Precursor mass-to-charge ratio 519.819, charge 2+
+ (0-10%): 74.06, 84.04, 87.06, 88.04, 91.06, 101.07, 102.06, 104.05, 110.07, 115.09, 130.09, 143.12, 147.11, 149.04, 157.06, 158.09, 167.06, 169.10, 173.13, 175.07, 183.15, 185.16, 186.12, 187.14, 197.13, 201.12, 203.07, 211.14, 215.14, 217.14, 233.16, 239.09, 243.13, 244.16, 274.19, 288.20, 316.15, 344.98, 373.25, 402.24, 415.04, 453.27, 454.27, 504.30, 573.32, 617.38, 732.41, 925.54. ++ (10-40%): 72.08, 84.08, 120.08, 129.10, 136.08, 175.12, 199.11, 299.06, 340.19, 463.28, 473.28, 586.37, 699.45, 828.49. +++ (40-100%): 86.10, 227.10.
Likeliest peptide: IPEILANLR, probability 0.99
Modified residues: none | Elemental formula: C47H83N13O13 | Calculated mass: 1037.6233 Da | Matched intensity: 62% | Source protein: Phosphopentomutase (deoB, A3DD83) | Protein positions: 305-313 | Residues whose order the peaks leave open: none
Assignments: {"y1": 175.12, "y2": 288.20, "y3": 402.24, "y4": 473.28, "y5": 586.37, "y6": 699.45, "y7": 828.49, "y8": 925.54, "y8++": 463.28, "b2": 211.14, "b3": 340.19, "b4": 453.27, "y1-NH3": 158.09, "y8-H2O++": 454.27, "a2": 183.15, "internal-PE-CO": 199.11, "internal-EI-CO": 215.14, "internal-PE": 227.10, "internal-EI": 243.13, "Imm-E-H2O": 84.04, "Imm-L/I": 86.10, "Imm-N": 87.06, "Imm-E": 102.06}
Likely interfering peptide: SDIVKDGIDIMVVR, 3+, precursor 520.62. Ions: b2 203.07, y2 274.19, b3 316.15, y3 373.25, y4 504.30, y5 617.38, y6 732.41

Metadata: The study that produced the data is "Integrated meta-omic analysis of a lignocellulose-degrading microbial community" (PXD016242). Sample details: organism: SEM1b microbial consortium (Ruminiclostridium thermocellum, Coprothermobacter proteolyticus, Methanothermobacter thermautotrophicus and others); material: cells from culture; medium: spruce cellulose medium; time: 18 h. Protein cleavage by trypsin. Precursors were fragmented using HCD; instrument: Q Exactive.